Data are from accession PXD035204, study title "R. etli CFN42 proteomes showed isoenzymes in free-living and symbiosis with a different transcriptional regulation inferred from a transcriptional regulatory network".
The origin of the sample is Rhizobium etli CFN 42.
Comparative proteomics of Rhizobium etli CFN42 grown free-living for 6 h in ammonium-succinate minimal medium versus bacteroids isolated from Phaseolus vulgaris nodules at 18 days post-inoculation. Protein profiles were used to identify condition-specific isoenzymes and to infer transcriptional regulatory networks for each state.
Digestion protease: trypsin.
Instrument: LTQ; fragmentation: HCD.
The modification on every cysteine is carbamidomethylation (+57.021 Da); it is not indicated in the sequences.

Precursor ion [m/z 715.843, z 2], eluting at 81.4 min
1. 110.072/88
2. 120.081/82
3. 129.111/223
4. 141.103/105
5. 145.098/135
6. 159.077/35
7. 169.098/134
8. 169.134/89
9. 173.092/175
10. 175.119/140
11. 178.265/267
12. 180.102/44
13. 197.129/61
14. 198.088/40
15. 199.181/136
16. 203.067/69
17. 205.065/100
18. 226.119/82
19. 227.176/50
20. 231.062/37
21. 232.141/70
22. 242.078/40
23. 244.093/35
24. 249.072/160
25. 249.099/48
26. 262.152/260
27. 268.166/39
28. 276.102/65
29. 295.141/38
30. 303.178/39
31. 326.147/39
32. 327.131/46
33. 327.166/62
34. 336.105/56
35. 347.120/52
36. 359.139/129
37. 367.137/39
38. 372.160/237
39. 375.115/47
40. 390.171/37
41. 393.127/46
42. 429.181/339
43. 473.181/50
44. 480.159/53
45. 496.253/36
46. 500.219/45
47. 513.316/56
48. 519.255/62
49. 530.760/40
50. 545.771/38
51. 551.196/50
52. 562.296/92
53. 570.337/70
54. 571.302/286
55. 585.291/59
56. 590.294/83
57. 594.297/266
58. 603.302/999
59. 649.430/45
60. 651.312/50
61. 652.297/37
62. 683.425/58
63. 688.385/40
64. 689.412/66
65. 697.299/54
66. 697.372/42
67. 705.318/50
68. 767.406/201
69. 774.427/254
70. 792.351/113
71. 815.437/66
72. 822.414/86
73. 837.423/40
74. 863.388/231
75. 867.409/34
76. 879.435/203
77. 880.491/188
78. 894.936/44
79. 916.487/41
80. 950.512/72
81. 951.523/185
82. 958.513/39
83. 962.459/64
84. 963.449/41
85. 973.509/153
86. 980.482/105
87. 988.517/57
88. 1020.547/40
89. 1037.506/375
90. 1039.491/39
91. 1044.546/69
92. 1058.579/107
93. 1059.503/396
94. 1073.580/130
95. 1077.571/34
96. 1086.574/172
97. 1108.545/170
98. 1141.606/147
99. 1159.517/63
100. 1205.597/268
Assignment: TAVSLSHAIASGSDD
Probability: 90%
Runners-up: none
Modifications: none | Share of listed intensity explained: 14% | Organism: Rhizobium etli | Precursor neutral mass: 1429.671 Da
Peaks accounted for: 110.072: immonium H; 145.098: a2; 173.092: b2; 231.062: y2-H2O; 249.072: y2; 336.105: y3; 375.115: y4-H2O; 393.127: y4; 480.159: y5; 551.196: y6; 767.406: b8; 880.491: b9; 951.523: b10; 1020.547: b11-H2O; 1077.571: b12-H2O; 1159.517: y12
Further peaks fit a co-eluting peptide: LIPAGTGGTM[+15.9949]TQIR [z=2] - 175.119: y1; 227.176: b2; 822.414: y7; 879.435: y8; 980.482: y9; 1037.506: y10; 1108.545: y11; 1205.597: y12